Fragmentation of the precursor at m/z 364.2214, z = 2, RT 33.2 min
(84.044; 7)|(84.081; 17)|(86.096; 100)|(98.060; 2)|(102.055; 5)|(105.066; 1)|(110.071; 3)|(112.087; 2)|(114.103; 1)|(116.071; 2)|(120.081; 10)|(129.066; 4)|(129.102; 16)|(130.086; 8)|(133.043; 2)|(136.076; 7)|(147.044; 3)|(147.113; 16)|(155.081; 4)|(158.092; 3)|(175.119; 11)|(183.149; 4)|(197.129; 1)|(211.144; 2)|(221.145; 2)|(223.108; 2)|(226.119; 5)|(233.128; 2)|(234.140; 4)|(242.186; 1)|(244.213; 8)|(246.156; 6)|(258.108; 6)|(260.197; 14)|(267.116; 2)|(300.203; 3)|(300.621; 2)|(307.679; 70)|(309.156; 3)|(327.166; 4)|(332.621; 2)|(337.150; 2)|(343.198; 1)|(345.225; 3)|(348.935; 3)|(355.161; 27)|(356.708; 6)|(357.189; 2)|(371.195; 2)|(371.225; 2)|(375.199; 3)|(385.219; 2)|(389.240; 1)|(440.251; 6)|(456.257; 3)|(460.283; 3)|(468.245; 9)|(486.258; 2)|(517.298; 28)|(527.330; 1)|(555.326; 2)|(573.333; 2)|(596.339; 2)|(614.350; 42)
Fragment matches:
- 84.044: immonium E-H2O
- 84.081: immonium K-NH3
- 86.096: immonium L/I
- 102.055: immonium E
- 129.066: int(GA)
- 129.102: y1-H2O
- 130.086: y1-NH3
- 147.113: y1
- 155.081: int(PG)
- 183.149: a2
- 211.144: b2
- 226.119: int(PGA)
- 242.186: y2-H2O
- 258.108: int(GAE)
- 260.197: y2
- 307.679: y6(2+)
- 355.161: int(PGAE)
- 371.195: int(GAEI)
- 371.225: y3-H2O
- 389.240: y3
- 440.251: a5
- 468.245: b5
- 517.298: y5
- 596.339: y6-H2O
- 614.350: y6
Peptide: IPGAEIK
Reliability: 99%
Lower-ranked matches: none close
Mods: none
Formula: C33H58N8O10
Calculated mass: 726.4276 Da
Explained intensity: 77%
Cleavages seen: 5 of 6
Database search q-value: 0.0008
Measured neutral mass: 726.428 Da
Order not shown by the fragments: G3-A4

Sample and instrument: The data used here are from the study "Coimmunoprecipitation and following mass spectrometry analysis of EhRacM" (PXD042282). This sample is of Entamoeba histolytica HM-1:IMSS origin. Enzyme used for proteolysis: trypsin. Analysis was carried out on Orbitrap Fusion Lumos.